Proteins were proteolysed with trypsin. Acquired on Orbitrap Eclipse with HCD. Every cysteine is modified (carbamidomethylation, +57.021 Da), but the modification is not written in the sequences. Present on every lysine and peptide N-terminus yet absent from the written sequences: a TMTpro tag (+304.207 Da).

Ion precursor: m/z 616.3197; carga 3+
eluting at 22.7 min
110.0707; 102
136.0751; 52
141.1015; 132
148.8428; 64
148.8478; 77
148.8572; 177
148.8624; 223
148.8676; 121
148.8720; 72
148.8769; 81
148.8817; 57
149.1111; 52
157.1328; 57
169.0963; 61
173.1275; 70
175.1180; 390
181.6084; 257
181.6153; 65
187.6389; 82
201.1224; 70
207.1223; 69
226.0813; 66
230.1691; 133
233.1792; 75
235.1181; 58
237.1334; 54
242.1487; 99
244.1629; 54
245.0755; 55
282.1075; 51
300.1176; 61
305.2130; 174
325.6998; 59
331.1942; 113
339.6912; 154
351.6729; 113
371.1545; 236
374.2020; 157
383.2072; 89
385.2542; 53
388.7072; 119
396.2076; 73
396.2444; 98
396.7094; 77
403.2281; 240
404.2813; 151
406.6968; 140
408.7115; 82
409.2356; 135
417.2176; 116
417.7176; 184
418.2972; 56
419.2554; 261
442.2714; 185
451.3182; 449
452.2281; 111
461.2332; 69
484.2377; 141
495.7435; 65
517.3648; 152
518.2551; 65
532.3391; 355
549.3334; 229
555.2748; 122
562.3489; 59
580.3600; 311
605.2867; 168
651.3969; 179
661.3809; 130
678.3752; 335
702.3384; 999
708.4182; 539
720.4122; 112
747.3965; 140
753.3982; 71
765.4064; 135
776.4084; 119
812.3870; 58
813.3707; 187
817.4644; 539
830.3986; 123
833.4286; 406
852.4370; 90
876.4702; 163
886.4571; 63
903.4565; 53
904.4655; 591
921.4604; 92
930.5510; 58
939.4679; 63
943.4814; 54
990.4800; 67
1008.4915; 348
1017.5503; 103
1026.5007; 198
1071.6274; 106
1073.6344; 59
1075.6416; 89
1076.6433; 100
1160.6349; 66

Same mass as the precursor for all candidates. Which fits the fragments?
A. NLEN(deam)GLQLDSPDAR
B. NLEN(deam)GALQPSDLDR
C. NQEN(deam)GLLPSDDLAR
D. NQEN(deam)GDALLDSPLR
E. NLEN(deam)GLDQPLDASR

B - NLEN(deam)GALQPSDLDR. Totals of matched b and y ions: 6 for A, 15 for B, 3 for C, 3 for D and 6 for E.

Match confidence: 0.99
Fragment ions:
m/z 175.1180: y_1+
m/z 403.2281: y_3+
m/z 518.2551: y_4+
m/z 605.2867: y_5+
m/z 702.3384: y_6+
m/z 351.6729: y_6++
m/z 830.3986: y_7+
m/z 943.4814: y_8+
m/z 419.2554: b_1+
m/z 532.3391: b_2+
m/z 661.3809: b_3+
m/z 776.4084: b_4+
m/z 833.4286: b_5+
m/z 904.4655: b_6+
m/z 1017.5503: b_7+
m/z 812.3870: y_7-H2O+
m/z 813.3707: y_7-NH3+
m/z 406.6968: y_7-H2O++
m/z 886.4571: b_6-H2O+
m/z 876.4702: a_6+
m/z 242.1487: internal-GAL
m/z 282.1075: internal-PSD-H2O
m/z 300.1176: internal-PSD
m/z 305.2130: cleaved tag